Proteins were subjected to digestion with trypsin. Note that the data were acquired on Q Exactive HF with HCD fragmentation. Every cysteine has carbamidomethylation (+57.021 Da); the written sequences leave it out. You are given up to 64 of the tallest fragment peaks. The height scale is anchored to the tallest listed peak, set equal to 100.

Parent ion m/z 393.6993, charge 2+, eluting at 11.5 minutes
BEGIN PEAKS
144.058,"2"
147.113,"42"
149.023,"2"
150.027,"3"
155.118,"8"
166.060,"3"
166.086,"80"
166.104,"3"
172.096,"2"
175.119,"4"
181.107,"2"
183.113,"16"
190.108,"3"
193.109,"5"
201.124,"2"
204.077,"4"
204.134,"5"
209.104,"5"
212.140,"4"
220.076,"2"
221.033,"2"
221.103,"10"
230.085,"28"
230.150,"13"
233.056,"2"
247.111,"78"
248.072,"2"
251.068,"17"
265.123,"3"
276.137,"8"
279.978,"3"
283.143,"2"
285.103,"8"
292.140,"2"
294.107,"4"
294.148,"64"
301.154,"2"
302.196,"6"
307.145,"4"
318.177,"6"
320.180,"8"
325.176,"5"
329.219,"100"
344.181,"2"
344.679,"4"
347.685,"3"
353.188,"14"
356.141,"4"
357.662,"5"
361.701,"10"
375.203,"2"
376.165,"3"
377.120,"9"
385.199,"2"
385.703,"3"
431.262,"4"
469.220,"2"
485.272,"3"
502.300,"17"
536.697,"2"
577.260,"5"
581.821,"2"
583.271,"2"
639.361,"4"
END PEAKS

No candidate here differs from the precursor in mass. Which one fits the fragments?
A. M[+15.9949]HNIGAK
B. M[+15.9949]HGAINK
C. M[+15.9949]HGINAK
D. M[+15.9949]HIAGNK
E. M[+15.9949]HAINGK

Best fit: E
b and y ions matched in the spectrum: 5 for A, 5 for B, 5 for C, 7 for D and 12 for E.

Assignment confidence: 0.99
Peak assignments: 147.113 (y1); 204.134 (y2); 221.103 (b2-CH4SO); 285.103 (b2); 292.140 (b5++); 301.154 (y3-NH3); 318.177 (y3); 320.180 (y6++); 356.141 (b3); 361.701 (prec-CH4SO++); 431.262 (y4); 469.220 (b4); 485.272 (y5-NH3); 502.300 (y5); 583.271 (b5); 639.361 (y6)